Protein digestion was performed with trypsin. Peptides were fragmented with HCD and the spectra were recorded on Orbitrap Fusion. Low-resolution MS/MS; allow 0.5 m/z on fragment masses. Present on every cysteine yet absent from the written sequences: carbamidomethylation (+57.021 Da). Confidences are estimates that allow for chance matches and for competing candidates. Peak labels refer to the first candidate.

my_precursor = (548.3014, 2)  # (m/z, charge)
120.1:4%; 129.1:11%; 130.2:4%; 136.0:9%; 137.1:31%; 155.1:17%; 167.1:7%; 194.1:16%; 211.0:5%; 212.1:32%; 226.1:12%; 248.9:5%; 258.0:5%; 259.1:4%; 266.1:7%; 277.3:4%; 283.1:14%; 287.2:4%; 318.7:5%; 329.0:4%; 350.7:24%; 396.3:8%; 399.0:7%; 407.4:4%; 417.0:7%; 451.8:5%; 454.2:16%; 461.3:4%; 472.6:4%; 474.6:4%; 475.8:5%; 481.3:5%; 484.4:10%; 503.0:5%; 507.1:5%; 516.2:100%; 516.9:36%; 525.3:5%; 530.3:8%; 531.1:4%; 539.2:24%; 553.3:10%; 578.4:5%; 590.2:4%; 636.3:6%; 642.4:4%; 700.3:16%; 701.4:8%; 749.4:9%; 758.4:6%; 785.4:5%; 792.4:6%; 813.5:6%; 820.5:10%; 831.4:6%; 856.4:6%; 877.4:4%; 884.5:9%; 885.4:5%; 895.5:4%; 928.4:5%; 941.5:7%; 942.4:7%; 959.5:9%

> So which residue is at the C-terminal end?
Lysine, i.e. K.

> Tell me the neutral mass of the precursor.
Mass (neutral) 1094.588 Da, computed as (m/z − 1.00728) × 2.

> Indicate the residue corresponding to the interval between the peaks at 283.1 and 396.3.
It works out to 113.2, which fits leucine or isoleucine (L/I) (residue mass 113.1).

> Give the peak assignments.
155.1 [y1 +K[Label:13C(6)15N(2)]], 212.1 [y2 +G], 283.1 [y3 +A], 396.3 [y4 +L], 642.4 [y6 +VM[Oxidation]], 454.2 [b4], 553.3 [b5 +V], 700.3 [b6 +M[Oxidation]], 350.7 [b6^2+], 813.5 [b7 +L], 884.5 [b8 +A], 941.5 [b9 +G], 137.1 [y1-H2O], 194.1 [y2-H2O], 266.1 [y3-NH3], 785.4 [a7], 539.2 [parent-H2O^2+], 701.4 [b6 isotope], 885.4 [b8 isotope]

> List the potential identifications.
R[Label:13C(6)15N(4)]ATDVM[Oxidation]LAGK[Label:13C(6)15N(2)] 0.99

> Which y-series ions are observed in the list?
y1, y2, y3, y4 and y6.